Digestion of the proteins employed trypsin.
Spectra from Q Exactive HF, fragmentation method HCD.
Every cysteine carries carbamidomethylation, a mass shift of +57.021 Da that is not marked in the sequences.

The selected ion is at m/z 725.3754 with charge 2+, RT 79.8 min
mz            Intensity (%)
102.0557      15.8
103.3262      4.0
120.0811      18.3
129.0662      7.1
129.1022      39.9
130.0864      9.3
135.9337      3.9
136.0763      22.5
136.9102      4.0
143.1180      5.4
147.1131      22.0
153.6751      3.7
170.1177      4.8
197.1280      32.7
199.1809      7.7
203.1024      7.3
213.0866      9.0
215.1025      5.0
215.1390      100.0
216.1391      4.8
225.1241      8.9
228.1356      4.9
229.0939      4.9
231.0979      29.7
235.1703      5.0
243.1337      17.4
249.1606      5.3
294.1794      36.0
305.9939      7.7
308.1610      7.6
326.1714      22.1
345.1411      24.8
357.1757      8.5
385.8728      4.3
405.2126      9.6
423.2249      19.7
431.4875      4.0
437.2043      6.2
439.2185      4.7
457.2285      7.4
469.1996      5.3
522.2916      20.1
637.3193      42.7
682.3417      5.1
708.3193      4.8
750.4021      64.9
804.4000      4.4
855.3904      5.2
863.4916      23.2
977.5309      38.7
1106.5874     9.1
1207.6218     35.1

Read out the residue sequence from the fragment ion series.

The 2+ precursor ion, m/z 725.3754, has neutral mass 1448.736 Da.

The y series goes from the C-terminus, and its starting value is water plus a proton (19.018):
y1 147.1131: +128.0953 = K
y2 294.1794: +147.0663 = F
y3 423.2249: +129.0455 = E
y4 522.2916: +99.0667 = V
y5 637.3193: +115.0277 = D
y6 750.4021: +113.0828 = L/I
y7 863.4916: +113.0895 = L/I
y8 977.5309: +114.0393 = N
y10 1207.6218: +230.0909 = a gap consistent with E + T, or M + V
Remaining mass between the last y ion and MH+: 242.12 = a gap consistent with E + L/I, or K + N

These steps get as far as {242.12}{230.0909}NLLDVEFK, leaving the gaps open. Each L may be isoleucine.

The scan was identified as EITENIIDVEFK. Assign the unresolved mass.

Gap 242.12 -> EI (242.127)
Gap 230.0909 -> TE (230.090)
The peptide's calculated mass is 1448.740 Da.

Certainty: very high
Peak assignments:
m/z 102.0557: a1
m/z 120.0811: imm(F)
m/z 129.1022: y1-H2O
m/z 130.0864: y1-NH3
m/z 147.1131: y1
m/z 203.1024: TE-CO internal
m/z 213.0866: TE-H2O internal
m/z 215.1025: DV internal
m/z 215.1390: a2
m/z 225.1241: b2-H2O
m/z 228.1356: NI internal
m/z 231.0979: TE internal
m/z 243.1337: b2
m/z 294.1794: y2
m/z 326.1714: b3-H2O
m/z 345.1411: TEN internal
m/z 357.1757: ENI internal
m/z 405.2126: y3-H2O
m/z 423.2249: y3
m/z 457.2285: IDVE internal
m/z 522.2916: y4
m/z 637.3193: y5
m/z 682.3417: b6-H2O
m/z 750.4021: y6
m/z 863.4916: y7
m/z 977.5309: y8
m/z 1207.6218: y10